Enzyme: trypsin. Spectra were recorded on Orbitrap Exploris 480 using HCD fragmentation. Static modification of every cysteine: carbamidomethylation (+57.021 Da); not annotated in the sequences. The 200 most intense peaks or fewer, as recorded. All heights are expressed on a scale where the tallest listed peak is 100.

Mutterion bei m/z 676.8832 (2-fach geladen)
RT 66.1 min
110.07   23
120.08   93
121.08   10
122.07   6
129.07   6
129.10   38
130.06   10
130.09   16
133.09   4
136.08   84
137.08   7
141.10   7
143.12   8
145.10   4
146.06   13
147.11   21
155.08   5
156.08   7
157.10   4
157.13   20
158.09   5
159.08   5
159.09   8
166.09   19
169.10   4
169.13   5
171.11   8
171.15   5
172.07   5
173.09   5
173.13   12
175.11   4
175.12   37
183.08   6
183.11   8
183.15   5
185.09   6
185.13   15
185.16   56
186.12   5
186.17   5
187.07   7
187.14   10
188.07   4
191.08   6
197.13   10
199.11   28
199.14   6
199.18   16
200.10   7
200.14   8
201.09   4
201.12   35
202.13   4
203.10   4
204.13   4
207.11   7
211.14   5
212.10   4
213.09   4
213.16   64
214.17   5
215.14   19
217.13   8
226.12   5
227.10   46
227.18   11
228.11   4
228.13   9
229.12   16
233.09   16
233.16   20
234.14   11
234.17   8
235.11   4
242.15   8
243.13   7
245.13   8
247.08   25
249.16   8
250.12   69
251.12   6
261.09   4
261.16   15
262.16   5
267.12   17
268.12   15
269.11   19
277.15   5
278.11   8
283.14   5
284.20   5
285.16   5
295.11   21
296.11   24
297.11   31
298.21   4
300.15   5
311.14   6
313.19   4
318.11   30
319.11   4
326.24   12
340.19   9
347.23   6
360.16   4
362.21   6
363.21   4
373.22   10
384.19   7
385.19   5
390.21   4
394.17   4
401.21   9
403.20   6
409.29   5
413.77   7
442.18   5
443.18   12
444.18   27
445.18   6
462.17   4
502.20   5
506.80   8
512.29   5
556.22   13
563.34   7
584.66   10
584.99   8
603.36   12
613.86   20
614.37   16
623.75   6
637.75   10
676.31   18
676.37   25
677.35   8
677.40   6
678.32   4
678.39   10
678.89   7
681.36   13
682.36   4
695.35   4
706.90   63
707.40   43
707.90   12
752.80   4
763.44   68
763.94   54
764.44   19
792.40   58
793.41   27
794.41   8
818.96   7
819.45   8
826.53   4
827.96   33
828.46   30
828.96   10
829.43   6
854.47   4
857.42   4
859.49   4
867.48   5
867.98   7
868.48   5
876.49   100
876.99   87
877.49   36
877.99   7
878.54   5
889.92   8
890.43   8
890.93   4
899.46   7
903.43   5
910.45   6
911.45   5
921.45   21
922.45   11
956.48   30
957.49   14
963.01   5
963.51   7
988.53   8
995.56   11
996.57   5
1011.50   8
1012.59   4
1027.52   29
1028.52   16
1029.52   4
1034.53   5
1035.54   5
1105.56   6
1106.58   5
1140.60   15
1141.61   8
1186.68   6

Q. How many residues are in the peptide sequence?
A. 13 residues in total.

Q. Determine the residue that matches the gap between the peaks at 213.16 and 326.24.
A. Gap 113.08: leucine or isoleucine (L/I), residue mass 113.08.

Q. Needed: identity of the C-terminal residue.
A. Lysine [K].

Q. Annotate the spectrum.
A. {"120.08": "imm(F)", "136.08": "imm(Y)", "213.16": "b2", "185.16": "a2", "129.10": "y1-H2O", "956.48": "y9", "1027.52": "y10", "147.11": "y1", "130.09": "y1-NH3", "1028.52": "y10 13C", "1140.60": "y11", "957.49": "y9 13C", "681.36": "y6", "326.24": "b3", "234.14": "y2", "121.08": "imm(F) 13C", "242.15": "LAG internal", "1141.61": "y11 13C", "988.53": "b10-H2O", "899.46": "y8", "200.10": "AGA internal", "137.08": "imm(Y) 13C", "347.23": "y3", "214.17": "b2 13C", "186.17": "a2 13C", "682.36": "y6 13C", "298.21": "LLA internal", "1029.52": "y10 13C2", "313.19": "LAGA internal"}

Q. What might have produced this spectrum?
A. VLLAGAFGNYISK
Confidence: 99%

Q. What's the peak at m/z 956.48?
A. The peak at m/z 956.48 is assigned to y9, which represents the last 9 residues (GAFGNYISK), charge 1+.

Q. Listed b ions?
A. b2 and b3.

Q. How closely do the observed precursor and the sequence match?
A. The error is +1.4 ppm, given a calculated m/z of 676.8823.